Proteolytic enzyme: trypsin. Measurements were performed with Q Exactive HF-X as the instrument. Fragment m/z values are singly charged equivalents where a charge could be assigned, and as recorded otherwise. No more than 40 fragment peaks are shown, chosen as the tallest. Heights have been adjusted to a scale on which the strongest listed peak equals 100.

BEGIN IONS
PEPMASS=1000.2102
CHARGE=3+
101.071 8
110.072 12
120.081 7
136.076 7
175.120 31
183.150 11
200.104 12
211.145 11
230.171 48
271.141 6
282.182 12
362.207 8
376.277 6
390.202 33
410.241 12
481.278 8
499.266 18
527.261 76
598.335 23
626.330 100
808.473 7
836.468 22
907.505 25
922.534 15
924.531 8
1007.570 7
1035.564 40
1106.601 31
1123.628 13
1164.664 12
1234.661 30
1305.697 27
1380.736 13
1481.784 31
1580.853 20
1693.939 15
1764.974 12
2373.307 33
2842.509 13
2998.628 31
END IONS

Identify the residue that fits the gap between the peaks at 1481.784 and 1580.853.
Gap: 99.069 | Match: valine (V) | Residue mass: 99.068

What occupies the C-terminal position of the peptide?
Arginine [R].

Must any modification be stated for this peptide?
Yes, a TMT 6/10/11-plex tag on the N-terminus, carbamidomethylation on C1 and a TMT 6/10/11-plex tag on K18.

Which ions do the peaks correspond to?
175.120	y1 +R
922.534	y5
1164.664	y7 +LE
1380.736	y9 +SE
1481.784	y10 +T
1580.853	y11 +V
1693.939	y12 +L
1764.974	y13 +A
2373.307	y19
390.202	b1 +[TMT6plex]-C[Carbamidomethyl]
527.261	b2 +H
626.330	b3 +V
836.468	b5 +PL
907.505	b6 +A
1035.564	b7 +Q
1106.601	b8 +A
1234.661	b9 +Q
1305.697	b10 +A
362.207	a1
499.266	a2
598.335	a3
808.473	a5
1007.570	a7
2998.628	prec
183.150	PL-28 internal
200.104	AQ internal
211.145	PL internal
271.141	AQA internal
282.182	PLA internal
410.241	PLAQ internal
481.278	PLAQA internal
101.071	immonium Q
110.072	immonium H
120.081	immonium F
230.171	cleaved tag

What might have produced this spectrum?
[TMT6plex]-C[Carbamidomethyl]HVPLAQAQALVTSELEK[TMT6plex]FQDR
Estimated confidence: 99%
Other possibilities: none in contention